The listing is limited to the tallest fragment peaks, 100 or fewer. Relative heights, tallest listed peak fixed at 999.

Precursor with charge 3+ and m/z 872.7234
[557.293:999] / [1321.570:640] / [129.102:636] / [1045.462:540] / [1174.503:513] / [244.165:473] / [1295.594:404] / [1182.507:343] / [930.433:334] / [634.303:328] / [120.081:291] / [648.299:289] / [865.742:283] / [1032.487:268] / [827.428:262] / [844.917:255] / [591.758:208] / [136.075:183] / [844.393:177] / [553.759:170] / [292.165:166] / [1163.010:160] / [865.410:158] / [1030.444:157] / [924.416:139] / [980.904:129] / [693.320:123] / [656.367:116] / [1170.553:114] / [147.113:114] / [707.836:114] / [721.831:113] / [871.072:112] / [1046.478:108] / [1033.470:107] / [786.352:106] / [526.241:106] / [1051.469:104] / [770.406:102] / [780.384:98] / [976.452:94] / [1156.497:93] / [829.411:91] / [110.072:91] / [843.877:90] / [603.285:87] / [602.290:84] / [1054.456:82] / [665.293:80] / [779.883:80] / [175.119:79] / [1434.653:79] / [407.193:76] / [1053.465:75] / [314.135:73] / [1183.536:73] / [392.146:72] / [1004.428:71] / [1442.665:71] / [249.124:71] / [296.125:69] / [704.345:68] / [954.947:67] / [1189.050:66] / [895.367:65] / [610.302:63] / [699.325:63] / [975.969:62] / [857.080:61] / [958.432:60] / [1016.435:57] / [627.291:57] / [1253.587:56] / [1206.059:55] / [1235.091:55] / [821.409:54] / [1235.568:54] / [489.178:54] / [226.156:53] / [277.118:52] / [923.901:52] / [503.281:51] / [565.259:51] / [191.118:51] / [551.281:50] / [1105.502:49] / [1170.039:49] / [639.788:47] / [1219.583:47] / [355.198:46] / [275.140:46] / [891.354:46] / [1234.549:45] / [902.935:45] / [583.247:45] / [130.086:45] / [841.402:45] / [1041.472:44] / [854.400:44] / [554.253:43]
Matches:
1. YKDSAQKDDMIFEDCGNVPSEPK	very high, 99%
Mods: none
Monoisotopic mass: 2615.1520 Da
Explained intensity: 66%
Bond coverage: 17 of 22
Organism: Mus musculus
Order taken from the database: Y1-K2, S4-A5, P19-E21
Peak labels:
147.11 y1
244.17 y2
557.29 y5
656.37 y6
770.41 y7
827.43 y8
930.43 y9
1045.46 y10
1174.50 y11
1321.57 y12
1434.65 y13
1105.50 y20++
1163.01 y21++
292.17 b2
407.19 b3
565.26 b5
693.32 b6
821.41 b7
1051.47 b9
526.24 b9++
1182.51 b10
591.76 b10++
1295.59 b11
648.30 b11++
1442.67 b12
721.83 b12++
786.35 b13++
843.88 b14++
895.37 b15++
980.90 b17++
1030.44 b18++
129.10 y1-H2O
130.09 y1-NH3
226.16 y2-H2O
355.20 y3-H2O
1156.50 y11-H2O
1053.47 y19-NH3++
275.14 b2-NH3
1033.47 b9-H2O
583.25 b10-NH3++
639.79 b11-NH3++
249.12 int. FE-CO
277.12 int. FE
296.13 int. PSE-H2O
314.14 int. PSE
392.15 int. FED
120.08 imm(F)
136.08 imm(Y)

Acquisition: The study's record names Homo sapiens and Mus musculus. The digesting enzyme was trypsin. Fragmentation = HCD.